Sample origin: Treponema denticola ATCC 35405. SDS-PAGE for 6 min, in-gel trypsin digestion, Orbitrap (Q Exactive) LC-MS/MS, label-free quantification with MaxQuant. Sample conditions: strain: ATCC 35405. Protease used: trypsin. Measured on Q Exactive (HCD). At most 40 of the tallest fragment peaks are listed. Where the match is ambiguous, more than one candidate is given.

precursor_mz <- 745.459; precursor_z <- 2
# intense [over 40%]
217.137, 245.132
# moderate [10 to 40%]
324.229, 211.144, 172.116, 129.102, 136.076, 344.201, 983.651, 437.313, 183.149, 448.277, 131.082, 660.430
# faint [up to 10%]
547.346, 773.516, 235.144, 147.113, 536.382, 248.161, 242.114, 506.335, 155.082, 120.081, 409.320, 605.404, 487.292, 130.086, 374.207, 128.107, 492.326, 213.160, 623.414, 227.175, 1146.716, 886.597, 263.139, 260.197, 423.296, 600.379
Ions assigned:
y1-H2O+ 129.102
y1-NH3+ 130.086
Imm-Y 136.076
y1+ 147.113
int(PL-CO) 183.149
int(PL) 211.144
int(IV) 213.160
a2+ 217.137
int(LI) 227.175
int(VY-CO) 235.144
b2+ 245.132
y2+ 248.161
int(VY) 263.139
int(PLI) 324.229
b3+ 344.201
int(YPL) 374.207
int(PLII) 437.313
y4+ 448.277
int(YPLI) 487.292
y9++ 492.326
int(PLIIV) 536.382
y5+ 547.346
int(PLIIVS) 623.414
y6+ 660.430
y7+ 773.516
y8+ 886.597
y9+ 983.651
y10+ 1146.716
Proposed sequence: MIVYPLIIVSITK (confidence 0.99)
Modified residues: none
Formula: C72H124N14O17S
Theoretical neutral mass: 1488.8990 Da
Species: Treponema denticola
Observed mass: 1488.903 Da
Order taken from the database: M1-I2, S10-I11